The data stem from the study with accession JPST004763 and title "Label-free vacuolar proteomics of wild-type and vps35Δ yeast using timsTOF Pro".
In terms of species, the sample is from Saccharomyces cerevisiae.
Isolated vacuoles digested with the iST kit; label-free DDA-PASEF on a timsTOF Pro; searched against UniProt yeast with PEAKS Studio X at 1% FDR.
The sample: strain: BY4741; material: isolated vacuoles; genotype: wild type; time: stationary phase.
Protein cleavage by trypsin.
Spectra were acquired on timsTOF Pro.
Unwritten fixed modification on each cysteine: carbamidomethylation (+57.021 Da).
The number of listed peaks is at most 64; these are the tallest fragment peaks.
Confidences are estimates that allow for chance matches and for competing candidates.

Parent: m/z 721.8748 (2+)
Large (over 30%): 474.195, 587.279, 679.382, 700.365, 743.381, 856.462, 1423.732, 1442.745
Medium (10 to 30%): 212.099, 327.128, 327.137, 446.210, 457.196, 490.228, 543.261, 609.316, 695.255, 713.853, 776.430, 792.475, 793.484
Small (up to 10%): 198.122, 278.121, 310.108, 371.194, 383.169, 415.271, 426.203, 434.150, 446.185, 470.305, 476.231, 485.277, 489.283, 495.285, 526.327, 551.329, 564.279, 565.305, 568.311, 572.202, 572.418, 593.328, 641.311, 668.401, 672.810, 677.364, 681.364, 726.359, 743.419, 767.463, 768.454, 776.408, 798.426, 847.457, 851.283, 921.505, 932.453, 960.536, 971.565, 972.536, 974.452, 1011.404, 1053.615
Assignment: DPNFLLPNLPM[+15.9949]R (0.90)
Elemental formula: C65H103N17O18S
Bond coverage: 4 of 11
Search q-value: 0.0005
Protein's organism: Saccharomyces cerevisiae
Order not fixed by the main ion series: D1-N3, P7-R12
Interpreted peaks: b3 327.128; b4 474.195; y8++ 485.277; b5 587.279; y6-CH4SO 679.382; b6 700.365; y6-NH3 726.359; y6 743.381; y7 856.462; prec 1442.745